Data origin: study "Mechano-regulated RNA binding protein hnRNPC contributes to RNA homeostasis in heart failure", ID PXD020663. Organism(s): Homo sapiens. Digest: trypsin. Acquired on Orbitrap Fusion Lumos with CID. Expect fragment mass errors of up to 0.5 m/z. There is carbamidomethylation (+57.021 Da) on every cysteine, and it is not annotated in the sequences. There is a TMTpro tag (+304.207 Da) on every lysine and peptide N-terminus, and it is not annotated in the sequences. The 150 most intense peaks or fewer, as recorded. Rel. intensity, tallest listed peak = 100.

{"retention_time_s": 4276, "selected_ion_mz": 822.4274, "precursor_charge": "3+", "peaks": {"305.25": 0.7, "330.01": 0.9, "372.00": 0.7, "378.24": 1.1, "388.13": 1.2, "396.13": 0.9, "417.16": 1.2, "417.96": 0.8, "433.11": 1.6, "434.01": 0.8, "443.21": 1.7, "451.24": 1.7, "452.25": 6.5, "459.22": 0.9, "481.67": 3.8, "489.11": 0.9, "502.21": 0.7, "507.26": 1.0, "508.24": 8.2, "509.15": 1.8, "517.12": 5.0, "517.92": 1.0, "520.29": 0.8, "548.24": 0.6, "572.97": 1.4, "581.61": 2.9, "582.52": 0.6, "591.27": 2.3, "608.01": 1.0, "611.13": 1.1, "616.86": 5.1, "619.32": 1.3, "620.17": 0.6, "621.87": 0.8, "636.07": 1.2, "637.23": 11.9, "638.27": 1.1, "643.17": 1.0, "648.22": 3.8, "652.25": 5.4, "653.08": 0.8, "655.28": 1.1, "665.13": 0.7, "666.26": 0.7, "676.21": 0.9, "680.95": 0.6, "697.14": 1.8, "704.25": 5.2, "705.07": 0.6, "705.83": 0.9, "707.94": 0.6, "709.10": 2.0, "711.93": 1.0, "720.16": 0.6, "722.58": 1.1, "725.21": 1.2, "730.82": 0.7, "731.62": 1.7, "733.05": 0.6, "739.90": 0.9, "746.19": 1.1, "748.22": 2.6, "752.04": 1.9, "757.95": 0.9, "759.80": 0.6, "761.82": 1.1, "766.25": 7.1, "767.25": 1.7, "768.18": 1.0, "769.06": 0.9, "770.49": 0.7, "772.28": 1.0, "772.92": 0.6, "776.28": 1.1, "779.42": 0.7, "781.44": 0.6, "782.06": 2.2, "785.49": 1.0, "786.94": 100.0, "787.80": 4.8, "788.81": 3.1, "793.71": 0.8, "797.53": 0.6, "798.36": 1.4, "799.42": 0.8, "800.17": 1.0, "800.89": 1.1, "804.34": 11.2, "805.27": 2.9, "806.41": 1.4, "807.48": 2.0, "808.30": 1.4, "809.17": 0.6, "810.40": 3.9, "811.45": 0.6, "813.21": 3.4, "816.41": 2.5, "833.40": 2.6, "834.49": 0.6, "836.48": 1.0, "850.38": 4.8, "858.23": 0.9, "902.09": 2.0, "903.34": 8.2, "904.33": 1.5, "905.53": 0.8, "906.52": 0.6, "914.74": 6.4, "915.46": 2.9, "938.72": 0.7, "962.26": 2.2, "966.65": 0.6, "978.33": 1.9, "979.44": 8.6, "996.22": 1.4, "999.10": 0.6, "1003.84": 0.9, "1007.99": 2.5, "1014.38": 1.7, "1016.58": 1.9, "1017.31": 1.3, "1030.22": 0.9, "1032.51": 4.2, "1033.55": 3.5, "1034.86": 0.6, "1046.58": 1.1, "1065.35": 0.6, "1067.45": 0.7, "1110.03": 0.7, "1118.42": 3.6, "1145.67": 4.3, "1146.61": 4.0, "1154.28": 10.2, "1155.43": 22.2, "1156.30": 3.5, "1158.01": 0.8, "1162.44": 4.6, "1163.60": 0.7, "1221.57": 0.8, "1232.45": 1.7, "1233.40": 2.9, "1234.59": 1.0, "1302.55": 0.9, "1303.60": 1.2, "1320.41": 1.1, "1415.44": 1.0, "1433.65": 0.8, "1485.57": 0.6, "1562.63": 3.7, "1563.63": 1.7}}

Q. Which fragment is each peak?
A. y2 508.24 | y3 637.23 | y4 766.25 | y5 903.34 | y5++ 452.25 | y6 1032.51 | y8++ 616.86 | b3 591.27 | b4 704.25 | b5 833.40 | b6 962.26 | b8 1162.44 | b8++ 581.61 | b9 1233.40 | b12 1562.63 | b13++ 850.38 | b14++ 914.74 | b15++ 979.44 | y4-H2O 748.22 | y2 isotope 509.15 | y3 isotope 638.27 | b4 isotope 705.07 | y4 isotope 767.25 | b5 isotope 834.49 | y5 isotope 904.33 | b8 isotope 1163.60 | b9 isotope 1234.59 | b12 isotope 1563.63

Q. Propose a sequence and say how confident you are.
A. QSALEEAEASLEHEEGK - 0.99